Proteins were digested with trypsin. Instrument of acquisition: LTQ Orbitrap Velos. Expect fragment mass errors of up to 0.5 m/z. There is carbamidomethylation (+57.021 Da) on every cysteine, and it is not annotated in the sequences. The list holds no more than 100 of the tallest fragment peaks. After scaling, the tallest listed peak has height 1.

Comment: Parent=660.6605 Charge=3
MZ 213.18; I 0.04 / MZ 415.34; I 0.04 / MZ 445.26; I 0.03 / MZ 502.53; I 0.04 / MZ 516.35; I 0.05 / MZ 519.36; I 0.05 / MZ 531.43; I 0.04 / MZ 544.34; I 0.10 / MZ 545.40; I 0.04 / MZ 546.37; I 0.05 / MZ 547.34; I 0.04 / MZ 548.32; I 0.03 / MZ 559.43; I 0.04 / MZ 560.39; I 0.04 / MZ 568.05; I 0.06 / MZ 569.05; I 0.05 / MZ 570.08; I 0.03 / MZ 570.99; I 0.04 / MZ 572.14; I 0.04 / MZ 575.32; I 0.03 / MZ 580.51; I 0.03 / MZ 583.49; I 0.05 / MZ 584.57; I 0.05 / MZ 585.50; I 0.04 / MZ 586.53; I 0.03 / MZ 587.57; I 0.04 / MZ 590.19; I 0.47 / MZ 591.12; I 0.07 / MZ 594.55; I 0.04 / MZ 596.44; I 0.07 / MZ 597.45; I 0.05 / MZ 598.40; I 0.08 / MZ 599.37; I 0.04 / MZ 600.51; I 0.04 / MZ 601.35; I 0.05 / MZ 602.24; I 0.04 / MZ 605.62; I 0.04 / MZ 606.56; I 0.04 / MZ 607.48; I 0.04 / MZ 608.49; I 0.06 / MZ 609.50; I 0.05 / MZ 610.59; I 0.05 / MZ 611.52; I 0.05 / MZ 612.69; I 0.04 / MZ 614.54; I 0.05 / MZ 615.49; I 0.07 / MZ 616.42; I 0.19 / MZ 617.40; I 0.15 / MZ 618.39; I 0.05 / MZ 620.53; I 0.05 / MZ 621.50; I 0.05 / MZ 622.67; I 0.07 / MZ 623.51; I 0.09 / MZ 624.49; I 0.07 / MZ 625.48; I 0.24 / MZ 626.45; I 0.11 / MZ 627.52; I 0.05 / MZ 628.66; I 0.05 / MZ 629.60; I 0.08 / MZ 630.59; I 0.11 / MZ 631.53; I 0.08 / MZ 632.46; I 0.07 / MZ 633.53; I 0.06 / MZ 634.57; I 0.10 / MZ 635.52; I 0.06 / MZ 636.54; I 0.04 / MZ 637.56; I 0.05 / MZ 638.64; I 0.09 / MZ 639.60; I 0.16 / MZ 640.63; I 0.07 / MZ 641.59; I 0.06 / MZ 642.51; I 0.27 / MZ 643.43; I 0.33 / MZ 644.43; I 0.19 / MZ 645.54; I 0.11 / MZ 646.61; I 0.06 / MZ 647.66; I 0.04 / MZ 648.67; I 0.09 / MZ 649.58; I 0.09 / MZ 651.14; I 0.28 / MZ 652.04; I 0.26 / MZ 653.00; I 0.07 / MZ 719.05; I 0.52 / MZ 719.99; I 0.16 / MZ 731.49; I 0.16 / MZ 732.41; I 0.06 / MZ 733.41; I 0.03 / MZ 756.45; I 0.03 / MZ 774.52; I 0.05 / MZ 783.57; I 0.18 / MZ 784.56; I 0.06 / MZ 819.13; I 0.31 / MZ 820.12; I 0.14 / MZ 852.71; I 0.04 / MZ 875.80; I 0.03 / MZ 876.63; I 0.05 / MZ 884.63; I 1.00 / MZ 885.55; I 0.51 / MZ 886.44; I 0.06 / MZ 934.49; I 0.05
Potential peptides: {"LVMAEPEAHRDPLAM[+15.9949]QR": 0.98}
Mods: oxidation on M15; Elemental formula: C83H138N26O26S2; Matched intensity: 34%; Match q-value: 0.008; Neutral mass: 1978.960 Da
Marked peaks:
- b2, 213.18
- b4, 415.34
- b5, 544.34
- b5 iso1, 545.40
- y15(3+), 590.19
- y5-H2O or b11-H2O(2+), 616.42
- b11(2+), 625.48
- y5, 634.57
- y12(2+), 719.05
- y6, 731.49
- y6 iso1, 732.41
- y13(2+), 783.57
- y14(2+), 819.13
- y15(2+), 884.63